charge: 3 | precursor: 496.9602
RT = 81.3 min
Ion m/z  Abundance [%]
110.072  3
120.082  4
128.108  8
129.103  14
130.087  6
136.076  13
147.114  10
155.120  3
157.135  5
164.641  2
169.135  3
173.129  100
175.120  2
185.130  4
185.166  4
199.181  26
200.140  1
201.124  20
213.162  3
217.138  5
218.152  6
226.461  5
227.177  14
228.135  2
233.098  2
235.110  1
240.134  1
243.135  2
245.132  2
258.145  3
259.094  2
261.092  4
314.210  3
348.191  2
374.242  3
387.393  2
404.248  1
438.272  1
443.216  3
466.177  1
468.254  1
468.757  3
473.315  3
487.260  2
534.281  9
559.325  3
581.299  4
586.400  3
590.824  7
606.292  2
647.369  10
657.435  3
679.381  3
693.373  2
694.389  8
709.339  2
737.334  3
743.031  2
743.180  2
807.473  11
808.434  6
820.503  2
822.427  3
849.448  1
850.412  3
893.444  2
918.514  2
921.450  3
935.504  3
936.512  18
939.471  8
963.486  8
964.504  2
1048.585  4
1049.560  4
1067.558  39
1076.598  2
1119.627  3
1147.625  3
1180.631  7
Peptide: ALEEILYALVVQK (0.90)
Mods: none
Precursor error: -0.8 ppm
Precursor neutral mass: 1487.859 Da
Identified fragments:
129.103,y1-H2O
130.087,y1-NH3
136.076,Y immonium
147.114,y1
157.135,a2
185.130,b2
258.145,y2-NH3
374.242,y3
443.216,b4
473.315,y4
586.400,y5
657.435,y6
820.503,y7

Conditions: The digesting enzyme was trypsin. The spectra were recorded with HCD fragmentation.